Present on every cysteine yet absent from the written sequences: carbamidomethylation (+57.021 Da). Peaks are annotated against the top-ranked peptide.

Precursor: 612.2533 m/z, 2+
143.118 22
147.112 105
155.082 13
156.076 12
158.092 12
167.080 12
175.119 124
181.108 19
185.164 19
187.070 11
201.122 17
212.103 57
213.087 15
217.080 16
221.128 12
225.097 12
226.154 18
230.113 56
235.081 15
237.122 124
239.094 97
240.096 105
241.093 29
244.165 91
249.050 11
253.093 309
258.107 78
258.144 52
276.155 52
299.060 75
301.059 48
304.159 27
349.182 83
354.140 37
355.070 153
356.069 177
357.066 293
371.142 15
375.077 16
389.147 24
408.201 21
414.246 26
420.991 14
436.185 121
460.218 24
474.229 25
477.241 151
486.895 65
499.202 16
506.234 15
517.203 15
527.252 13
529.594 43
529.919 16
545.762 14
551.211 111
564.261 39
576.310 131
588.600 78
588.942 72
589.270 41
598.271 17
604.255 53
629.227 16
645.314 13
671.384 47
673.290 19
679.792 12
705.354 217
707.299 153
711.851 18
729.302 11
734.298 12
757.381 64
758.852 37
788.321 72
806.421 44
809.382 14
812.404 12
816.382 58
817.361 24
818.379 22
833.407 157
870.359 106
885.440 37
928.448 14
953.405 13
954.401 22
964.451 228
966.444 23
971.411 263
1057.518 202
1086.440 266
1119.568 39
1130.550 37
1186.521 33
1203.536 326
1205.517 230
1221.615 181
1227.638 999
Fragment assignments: 147.11 y1 +K | 276.16 y2 +E | 436.19 y3 +C | 551.21 y4 +D | 707.30 y6 +GV | 870.36 y7 +Y | 971.41 y8 +T | 1086.44 y9 +N(deam) | 253.09 b2 +HN(deam) | 354.14 b3 +T | 517.20 b4 +Y | 673.29 b6 +GV | 788.32 b7 +D | 258.14 y2-18 | 953.41 y8-18 | 235.08 b2-18 | 225.10 a2
ID: HN(deam)TYGVDCEK, probability 99%
Mods: deamidation on N2
Mass error: -0.3 ppm
Intensity explained: 23%
Bonds covered: 8 of 9
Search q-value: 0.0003
Source protein: Laminin subunit gamma-1 (LAMC1, P11047)
Observed mass: 1222.492 Da
Stretches of unproven order: G5-V6

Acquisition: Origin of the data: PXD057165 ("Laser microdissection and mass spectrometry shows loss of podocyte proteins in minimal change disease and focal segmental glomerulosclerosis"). Source species: Homo sapiens. Protein digestion was performed with trypsin. The measurements were made on Q Exactive.